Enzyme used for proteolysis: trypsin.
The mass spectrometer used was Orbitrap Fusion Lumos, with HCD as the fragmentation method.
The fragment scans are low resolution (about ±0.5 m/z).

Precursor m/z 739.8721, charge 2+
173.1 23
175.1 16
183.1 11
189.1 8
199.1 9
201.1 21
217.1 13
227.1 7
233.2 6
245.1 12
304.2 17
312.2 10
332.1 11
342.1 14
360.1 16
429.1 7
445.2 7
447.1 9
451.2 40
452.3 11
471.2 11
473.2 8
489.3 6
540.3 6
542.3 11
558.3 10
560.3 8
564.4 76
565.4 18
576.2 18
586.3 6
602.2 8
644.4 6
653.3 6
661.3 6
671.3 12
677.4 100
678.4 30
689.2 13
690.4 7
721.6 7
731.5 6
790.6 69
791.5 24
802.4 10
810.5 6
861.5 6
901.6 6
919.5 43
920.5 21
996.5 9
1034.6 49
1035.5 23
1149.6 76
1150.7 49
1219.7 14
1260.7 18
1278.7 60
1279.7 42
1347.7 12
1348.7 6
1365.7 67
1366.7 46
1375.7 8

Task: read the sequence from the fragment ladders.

A precursor at m/z 739.8721 with charge 2+ means a neutral mass of 1477.730 Da.

y ladder, read from the C-terminal end, beginning with water plus a proton (19.018):
y1 175.1: +156.1 = R
y2 304.2: +129.1 = E
y3 451.2: +147.0 = F
y4 564.4: +113.2 = L/I
y5 677.4: +113.0 = L/I
y6 790.6: +113.2 = L/I
y7 919.5: +128.9 = E
y8 1034.6: +115.1 = D
y9 1149.6: +115.0 = D
y10 1278.7: +129.1 = E
y11 1365.7: +87.0 = S
Subtract the last y ion from the whole peptide (MH+): 113.0 = L/I

The b series goes from the N-terminus, and its starting value is a proton (1.007):
b2 201.1: +200.1 = perhaps A + E, or C + P, or L/I + S, or T + V (order unknown)
b4 445.2: +244.1 = perhaps D + E, or F + P, or L/I + M, or M(+15.99) + P (order unknown)
b5 560.3: +115.1 = D
b6 689.2: +128.9 = E
b7 802.4: +113.2 = L/I

The peptide assignment is LSEDDEIILFER, for which the calculated mass is 1477.730 Da. Note that the steps do not separate L from I.

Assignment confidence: almost certain, 99%
Matched peaks:
- 677.4: y5
- 1149.6: y9
- 564.4: y4
- 790.6: y6
- 1365.7: y11
- 1278.7: y10
- 1150.7: y9 13C
- 1034.6: y8
- 1366.7: y11 13C
- 919.5: y7
- 1279.7: y10 13C
- 451.2: y3
- 678.4: y5 13C
- 791.5: y6 13C
- 1035.5: y8 13C
- 173.1: a2
- 201.1: b2
- 920.5: y7 13C
- 565.4: y4 13C
- 1260.7: y10-H2O
- 304.2: y2
- 175.1: y1
- 689.2: b6
- 671.3: b6-H2O
- 1347.7: y11-H2O
- 452.3: y3 13C
- 542.3: b5-H2O
- 183.1: b2-H2O
- 802.4: b7
- 312.2: b3-H2O
- 560.3: b5
- 445.2: b4
- 690.4: b6 13C
- 901.6: y7-H2O
- 661.3: a6